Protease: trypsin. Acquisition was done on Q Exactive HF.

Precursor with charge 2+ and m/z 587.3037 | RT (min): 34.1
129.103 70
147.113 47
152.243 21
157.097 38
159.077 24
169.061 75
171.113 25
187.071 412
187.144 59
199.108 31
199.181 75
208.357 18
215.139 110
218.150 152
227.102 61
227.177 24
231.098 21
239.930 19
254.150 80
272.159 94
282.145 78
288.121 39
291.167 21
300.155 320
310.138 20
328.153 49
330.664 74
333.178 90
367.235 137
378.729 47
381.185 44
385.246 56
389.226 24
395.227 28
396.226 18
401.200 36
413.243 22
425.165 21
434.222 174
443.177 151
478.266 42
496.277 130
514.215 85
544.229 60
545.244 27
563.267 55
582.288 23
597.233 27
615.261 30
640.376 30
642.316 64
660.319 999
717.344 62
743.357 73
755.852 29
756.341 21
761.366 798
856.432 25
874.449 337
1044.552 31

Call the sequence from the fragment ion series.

Neutral mass 1172.593 Da (precursor m/z 587.3037, 2+).

The y series is read from the C-terminus and starts from water plus a proton (19.018):
y1 147.113: +128.095 = K
y2 218.150: +71.037 = A
y3 333.178: +115.028 = D
y4 434.222: +101.044 = T
y5 563.267: +129.045 = E
y6 660.319: +97.052 = P
y7 761.366: +101.047 = T
y8 874.449: +113.083 = L/I
y10 1044.552: +170.103 = possibly A + V, or G + L/I (order not shown)
Remaining mass between the last y ion and MH+: 129.05 = E

b ions, from the N-terminus, starting at a proton (1.007):
b ion 187.071: +186.064 = possibly W, or A + D, or E + G (order not shown)
b ion 300.155: +113.084 = L/I
b ion 413.243: +113.088 = L/I

Between the cleavages of b 187.071 and y 1044.552, by the precursor mass: 57.02 = G

Matched peptide: EGLITPETDAK. Calculated mass: 1172.592 Da. The ladders do not distinguish L from I.

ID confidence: near certain, 99%
Assignments:
mz,ion
660.319,y6
761.366,y7
187.071,b2
874.449,y8
300.155,b3
434.222,y4
218.150,y2
443.177,internal-PETD
496.277,b5-H2O
215.139,internal-IT
272.159,a3
333.178,y3
514.215,internal-PETDA
282.145,b3-H2O
199.181,internal-LI-CO
169.061,b2-H2O
330.664,y6²⁺
743.357,y7-H2O
129.103,y1-H2O
642.316,y6-H2O
227.102,internal-PE
187.144,internal-IT-CO
385.246,a4
563.267,y5
328.153,internal-TPE
147.113,y1
381.185,y7²⁺
288.121,internal-TDA
1044.552,y10
199.108,internal-TP
395.227,b4-H2O
856.432,y8-H2O
171.113,internal-GL
227.177,internal-LI
159.077,a2
413.243,b4
231.098,internal-ET
310.138,internal-TPE-H2O